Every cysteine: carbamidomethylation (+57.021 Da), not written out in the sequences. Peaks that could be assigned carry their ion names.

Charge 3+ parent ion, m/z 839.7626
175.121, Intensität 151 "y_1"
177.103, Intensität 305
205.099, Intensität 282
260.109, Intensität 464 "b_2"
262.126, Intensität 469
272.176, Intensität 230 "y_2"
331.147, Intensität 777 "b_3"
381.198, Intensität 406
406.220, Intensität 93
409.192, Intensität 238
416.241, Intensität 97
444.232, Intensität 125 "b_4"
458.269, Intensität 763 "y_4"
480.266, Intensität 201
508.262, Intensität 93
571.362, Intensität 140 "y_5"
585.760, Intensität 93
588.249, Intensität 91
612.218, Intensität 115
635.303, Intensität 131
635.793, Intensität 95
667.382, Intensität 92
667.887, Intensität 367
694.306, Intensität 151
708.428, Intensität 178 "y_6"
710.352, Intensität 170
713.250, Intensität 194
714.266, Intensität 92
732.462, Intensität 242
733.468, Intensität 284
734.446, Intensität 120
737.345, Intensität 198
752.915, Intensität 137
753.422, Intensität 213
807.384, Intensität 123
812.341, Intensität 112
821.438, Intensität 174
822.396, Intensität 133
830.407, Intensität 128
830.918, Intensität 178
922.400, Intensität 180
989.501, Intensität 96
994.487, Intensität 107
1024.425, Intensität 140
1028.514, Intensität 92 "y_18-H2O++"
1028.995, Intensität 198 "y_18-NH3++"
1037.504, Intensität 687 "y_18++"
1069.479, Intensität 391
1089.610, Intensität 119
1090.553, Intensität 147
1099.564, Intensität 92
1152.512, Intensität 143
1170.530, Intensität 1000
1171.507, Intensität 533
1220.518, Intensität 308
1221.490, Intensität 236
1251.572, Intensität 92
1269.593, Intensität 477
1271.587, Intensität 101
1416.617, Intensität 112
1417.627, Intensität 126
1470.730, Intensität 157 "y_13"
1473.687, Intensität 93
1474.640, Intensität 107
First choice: MQALPYNTQGNSNNYLHLSVPR
Conf.: fairly high
Could also be: nothing close
Modified residues: none
Monoisotopic mass: 2516.2230 Da
Taxon: Bos taurus
Cleavage: one end was not made by the enzyme
Order not fixed by the main ion series: M1-Q2, P5-Q9, G10-L16, S19-V20

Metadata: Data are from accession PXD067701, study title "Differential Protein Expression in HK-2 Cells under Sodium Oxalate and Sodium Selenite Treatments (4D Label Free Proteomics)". Organism(s): Homo sapiens. Sample conditions: strain: HK-2; material: cells; treatment: sodium oxalate. The digest was prepared with trypsin. The peptide ions were fragmented by HCD; the mass spectrometer was Q Exactive.